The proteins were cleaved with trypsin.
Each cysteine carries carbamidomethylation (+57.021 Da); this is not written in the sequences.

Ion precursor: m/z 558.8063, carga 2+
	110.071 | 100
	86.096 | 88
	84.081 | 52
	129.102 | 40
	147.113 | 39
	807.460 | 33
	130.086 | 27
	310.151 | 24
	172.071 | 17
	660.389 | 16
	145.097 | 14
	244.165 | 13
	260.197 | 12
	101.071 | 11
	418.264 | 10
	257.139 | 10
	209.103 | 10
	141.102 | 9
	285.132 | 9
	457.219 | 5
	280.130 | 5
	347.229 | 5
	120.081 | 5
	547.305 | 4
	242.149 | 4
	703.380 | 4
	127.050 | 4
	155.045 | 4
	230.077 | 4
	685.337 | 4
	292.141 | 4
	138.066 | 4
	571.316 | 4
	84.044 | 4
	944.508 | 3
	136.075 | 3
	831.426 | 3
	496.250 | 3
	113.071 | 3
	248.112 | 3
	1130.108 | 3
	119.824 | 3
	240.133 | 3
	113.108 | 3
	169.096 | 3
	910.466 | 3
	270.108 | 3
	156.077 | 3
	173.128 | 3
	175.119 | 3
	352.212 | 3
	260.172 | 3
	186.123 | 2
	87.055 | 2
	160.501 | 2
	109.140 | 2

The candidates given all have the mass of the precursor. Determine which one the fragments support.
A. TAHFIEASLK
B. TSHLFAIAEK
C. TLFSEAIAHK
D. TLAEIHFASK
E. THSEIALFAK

Answer: A
b and y ions that find a matching peak: 10 for A, 1 for B, 1 for C, 2 for D and 1 for E.

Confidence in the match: 99%
Annotated peaks: immonium E-18 at 84.04 | immonium K-17 at 84.08 | immonium L/I at 86.10 | immonium H at 110.07 | immonium F at 120.08 | y1-18 at 129.10 | y1-17 at 130.09 | a2 at 145.10 | y1 at 147.11 | AH internal at 209.10 | HF-28 internal at 257.14 | y2 at 260.20 | HF internal at 285.13 | b3-18 at 292.14 | b3 at 310.15 | y3 at 347.23 | y4 at 418.26 | b4 at 457.22 | y5 at 547.31 | y6 at 660.39 | y7 at 807.46 | y8 at 944.51